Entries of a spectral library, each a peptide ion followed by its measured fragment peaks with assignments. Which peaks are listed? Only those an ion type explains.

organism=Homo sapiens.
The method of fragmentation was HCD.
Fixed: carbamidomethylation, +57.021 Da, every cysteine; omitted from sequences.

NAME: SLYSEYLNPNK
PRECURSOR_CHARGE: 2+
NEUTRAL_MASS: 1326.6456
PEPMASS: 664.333
     mass        RA assignment
-----------------------------
  129.103        22   y_1-H2O
  130.087         4   y_1-NH3
  136.076        87 Y immonium
  147.113         9       y_1
  173.129       100       a_2
  183.113         7   b_2-H2O
  189.088         5 SE-CO internal
  201.124        44       b_2
  212.104        12 NP internal
  217.082         9 SE internal
  223.108        10 YS-CO internal
  233.094         7 YS-H2O internal
  244.130         4   y_2-NH3
  251.104        11 YS internal
  261.158        11       y_2
  340.201         5   y_3-H2O
  341.182        11   y_3-NH3
  346.179         3   b_3-H2O
  358.210        68       y_3
  362.137        10 YSE-H2O internal
  364.190         9       b_3
  380.146        14 YSE internal
  454.241         5   y_4-H2O
  455.226        10   y_4-NH3
  472.253        32       y_4
  493.231         2 LYSE internal
  543.212         4 YSEY internal
  585.338        17       y_5
  725.318         3   b_6-H2O
  748.403        32       y_6
  859.428         3   y_7-H2O
  877.445        21       y_7
  964.478        60       y_8
 1127.541        44       y_9
END
Estimated confidence: 99%

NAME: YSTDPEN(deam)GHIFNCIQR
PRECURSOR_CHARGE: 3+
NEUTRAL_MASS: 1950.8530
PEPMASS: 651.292
     mass        RA assignment
-----------------------------
  102.055         9 E immonium
  110.072        13 H immonium
  120.081        24 F immonium
  136.076        97 Y immonium
  175.119        30       y_1
  199.108         7 PE-CO internal
  223.108        33       a_2
  227.102         9 PE internal
  233.093         8   b_2-H2O
  242.149         8 IQ internal
  245.077        12 EN(deam) internal
  251.102        17       b_2
  334.140         7   b_3-H2O
  342.130         9 DPE internal
  572.792         9   y_9(2+)
  630.299        29  y_10(2+)
  690.339        11       y_5
  734.344        10 y_12-H2O(2+)
  734.842        12 y_12-NH3(2+)
  743.349       100  y_12(2+)
  800.866         8  y_13(2+)
  837.401        32       y_6
  851.384         8  y_14(2+)
  894.898         7  y_15(2+)
  950.489        15       y_7
 1259.591         8      y_10
END
Estimated confidence: 99%

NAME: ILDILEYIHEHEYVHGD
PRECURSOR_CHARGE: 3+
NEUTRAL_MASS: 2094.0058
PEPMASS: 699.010
     mass        RA assignment
-----------------------------
  110.072        45 H immonium
  136.076         4 Y immonium
  195.088         8 HG internal
  199.180       100       a_2
  201.123        22 LD-CO internal
  227.175        37       b_2
  229.118        22 LD internal
  237.135         5 VH internal
  243.134        12 LE internal
  267.109         5 HE internal
  328.125        76       y_3
  342.202        76       b_3
  406.197        10 LEY internal
  427.194        10       y_4
  427.290         9       a_4
  455.286         9       b_4
  471.244        16 DILE internal
  561.731        10   y_9(2+)
  590.256        10       y_5
  618.274         6  y_10(2+)
  719.296         7       y_6
  755.320         8 y_12-H2O(2+)
  755.825         9 y_12-H2O(2+) isotope
  764.326        16  y_12(2+)
  764.829        19 y_12(2+) isotope
  820.869        28  y_13(2+)
  821.370        39 y_13(2+) isotope
  856.354        17       y_7
  877.412        13  y_14(2+)
  877.914        21 y_14(2+) isotope
  884.447         4  b_14(2+)
  925.920         6 y_15-H2O(2+)
  926.421         7 y_15-H2O(2+) isotope
  934.926        47  y_15(2+)
  935.427        76 y_15(2+) isotope
  985.397        13       y_8
  991.466        15  y_16(2+)
  991.969        24 y_16(2+) isotope
 1122.459        27       y_9
 1235.544        10      y_10
 1398.610         8      y_11
 1527.645         4      y_12
 1528.646         6 y_12 isotope
END
Estimated confidence: 99%